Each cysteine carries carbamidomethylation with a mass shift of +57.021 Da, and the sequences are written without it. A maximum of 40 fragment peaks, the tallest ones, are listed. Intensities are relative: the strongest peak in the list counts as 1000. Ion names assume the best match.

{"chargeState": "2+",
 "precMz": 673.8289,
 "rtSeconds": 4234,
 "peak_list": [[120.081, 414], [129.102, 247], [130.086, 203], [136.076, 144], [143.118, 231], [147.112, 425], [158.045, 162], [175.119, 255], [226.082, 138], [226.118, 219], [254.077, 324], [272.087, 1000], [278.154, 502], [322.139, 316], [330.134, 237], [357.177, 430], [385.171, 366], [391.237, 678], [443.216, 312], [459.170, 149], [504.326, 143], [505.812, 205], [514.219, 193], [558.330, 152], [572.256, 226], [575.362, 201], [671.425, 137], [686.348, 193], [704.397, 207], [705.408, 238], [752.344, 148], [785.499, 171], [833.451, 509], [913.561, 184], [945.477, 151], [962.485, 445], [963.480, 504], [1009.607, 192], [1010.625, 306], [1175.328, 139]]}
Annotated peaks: y1-H2O at 129.102; y1-NH3 at 130.086; y1 at 147.112; b1 at 158.045; b2-H2O at 254.077; b2 at 272.087; y2 at 278.154; a3 at 357.177; b3 at 385.171; y3 at 391.237; int EEAI at 443.216; int EEEA at 459.170; y4 at 504.326; b4 at 514.219; y5-NH3 at 558.330; y5 at 575.362; y6 at 704.397; y7 at 833.451; y8 at 962.485
Ranking:
- (fo)-ENLEEEAIIMK - fairly high
Molecular formula: C57H95N13O22S
Taxon: Mus musculus
Order not shown by the fragments: none

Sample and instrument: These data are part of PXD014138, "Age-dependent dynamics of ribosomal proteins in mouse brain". The sample was obtained from Mus musculus. Proteins were proteolysed with trypsin. Instrument | Orbitrap Fusion.